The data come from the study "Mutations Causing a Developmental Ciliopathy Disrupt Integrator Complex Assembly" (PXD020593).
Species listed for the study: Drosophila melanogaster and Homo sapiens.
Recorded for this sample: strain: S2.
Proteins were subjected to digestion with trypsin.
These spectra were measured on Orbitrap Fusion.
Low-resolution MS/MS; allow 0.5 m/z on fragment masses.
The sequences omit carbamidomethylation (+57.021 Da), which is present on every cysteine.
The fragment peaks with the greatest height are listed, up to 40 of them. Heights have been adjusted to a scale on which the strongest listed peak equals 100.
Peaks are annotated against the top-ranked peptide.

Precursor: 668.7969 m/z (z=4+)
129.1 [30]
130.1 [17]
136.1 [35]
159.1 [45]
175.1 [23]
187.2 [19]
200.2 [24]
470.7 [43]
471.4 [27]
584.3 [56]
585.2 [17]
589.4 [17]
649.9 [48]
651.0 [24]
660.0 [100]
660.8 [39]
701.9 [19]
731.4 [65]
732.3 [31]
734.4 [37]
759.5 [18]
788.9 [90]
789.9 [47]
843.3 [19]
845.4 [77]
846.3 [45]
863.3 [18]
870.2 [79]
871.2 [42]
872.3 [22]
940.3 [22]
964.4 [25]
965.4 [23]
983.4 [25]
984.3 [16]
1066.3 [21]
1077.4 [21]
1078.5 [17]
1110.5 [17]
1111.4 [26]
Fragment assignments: [(136.1, "imm(Y)"), (175.1, "y1"), (584.3, "y9++"), (649.9, "y10++"), (731.4, "y11++"), (788.9, "y12++"), (845.4, "y13++"), (870.2, "b8"), (871.2, "b8 iso1"), (983.4, "b9"), (984.3, "b9 iso1"), (1066.3, "y8")]
Likeliest peptide: CHLDSEAGILDYMTSCHEQHLR [90%]
Error: +0.3 ppm
Share of listed intensity explained: 42%
Source protein: Integrator complex subunit 5 (omd, Q9VFS6)
Protein positions: 227-248
Taxon: Drosophila melanogaster
Precursor neutral mass: 2671.158 Da
Order taken from the database: C1-G8, S15-L21